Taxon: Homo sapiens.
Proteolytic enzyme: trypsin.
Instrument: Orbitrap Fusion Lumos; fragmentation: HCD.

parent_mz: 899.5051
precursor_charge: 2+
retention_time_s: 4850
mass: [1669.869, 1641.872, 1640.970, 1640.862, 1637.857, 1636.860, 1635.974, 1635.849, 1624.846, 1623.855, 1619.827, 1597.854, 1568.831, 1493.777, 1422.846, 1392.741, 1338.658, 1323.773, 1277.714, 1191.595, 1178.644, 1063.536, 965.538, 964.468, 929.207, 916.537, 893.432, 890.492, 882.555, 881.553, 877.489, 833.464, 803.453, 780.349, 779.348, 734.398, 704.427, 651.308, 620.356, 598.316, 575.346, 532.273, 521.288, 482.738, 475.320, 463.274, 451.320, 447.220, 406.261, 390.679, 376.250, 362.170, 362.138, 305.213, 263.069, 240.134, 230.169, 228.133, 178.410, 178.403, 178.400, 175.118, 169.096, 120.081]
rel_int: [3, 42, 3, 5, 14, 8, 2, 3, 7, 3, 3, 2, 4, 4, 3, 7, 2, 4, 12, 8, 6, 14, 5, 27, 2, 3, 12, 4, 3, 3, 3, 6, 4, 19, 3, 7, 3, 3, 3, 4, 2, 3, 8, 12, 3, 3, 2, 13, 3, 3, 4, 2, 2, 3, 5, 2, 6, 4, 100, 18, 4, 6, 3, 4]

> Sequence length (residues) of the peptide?
It contains 13 residues.

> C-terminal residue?
R, that is, arginine.

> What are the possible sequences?
(tmtpro)-TDVNVFNTILTTR (confidence 99%)

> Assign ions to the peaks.
m/z 175.118: y1 +R
m/z 704.427: y6
m/z 965.538: y8 +FN
m/z 1178.644: y10 +NV
m/z 1277.714: y11 +V
m/z 1392.741: y12 +D
m/z 406.261: b1 +(tmtpro)-T
m/z 521.288: b2 +D
m/z 620.356: b3 +V
m/z 734.398: b4 +N
m/z 833.464: b5 +V
m/z 890.492: p-H2O(2+)
m/z 120.081: Imm-F
m/z 305.213: intact tag

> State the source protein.
Annexin A1 (ANXA1, P04083), residues 216 to 228.

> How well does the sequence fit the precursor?
By calculation the m/z is 899.5051, which means an error of 0.0 ppm.